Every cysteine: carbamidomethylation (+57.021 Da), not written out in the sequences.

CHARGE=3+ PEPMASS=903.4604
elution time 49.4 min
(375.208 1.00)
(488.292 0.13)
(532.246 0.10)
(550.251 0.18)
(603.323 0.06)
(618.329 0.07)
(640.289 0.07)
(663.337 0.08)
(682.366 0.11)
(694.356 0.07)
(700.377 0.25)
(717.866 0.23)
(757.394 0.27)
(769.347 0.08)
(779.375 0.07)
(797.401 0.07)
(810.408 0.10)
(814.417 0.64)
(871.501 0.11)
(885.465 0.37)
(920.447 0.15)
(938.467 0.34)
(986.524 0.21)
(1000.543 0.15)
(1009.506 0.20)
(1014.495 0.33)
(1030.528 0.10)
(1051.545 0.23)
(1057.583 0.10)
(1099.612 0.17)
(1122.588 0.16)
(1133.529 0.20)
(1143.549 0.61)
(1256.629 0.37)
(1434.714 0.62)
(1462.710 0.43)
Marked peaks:
375.208  y3
488.292  y4
532.246  b5-H2O
550.251  b5
603.323  y5
663.337  b6
682.366  y6-H2O
700.377  y6
757.394  y7
810.408  b7
814.417  y8
920.447  b8-H2O
938.467  b8
1014.495  y10
1051.545  b9
1122.588  b10
1143.549  y11
1256.629  y12
Peptide call: ISYADLFQLASATAIEEAGGPDIPMK
Confidence: 0.99
Chemical formula: C121H190N28O40S
Calculated monoisotopic mass: 2707.3415 Da
Cleavages seen: 15 of 25
Precursor neutral mass: 2707.359 Da
Termini: one end was not made by the enzyme
Order not shown by the fragments: I1-D5, S11-A14, E17-A18, P24-K26

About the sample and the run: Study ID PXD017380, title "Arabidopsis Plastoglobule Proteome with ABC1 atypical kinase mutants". Sample source (organism): Arabidopsis thaliana. Experimental condition: strain: Col-0; time: 2.5 weeks growth; medium: soil, 16 hour photoperiod. Proteins were digested with trypsin. The mass spectrometer used for acquisition was Q Exactive.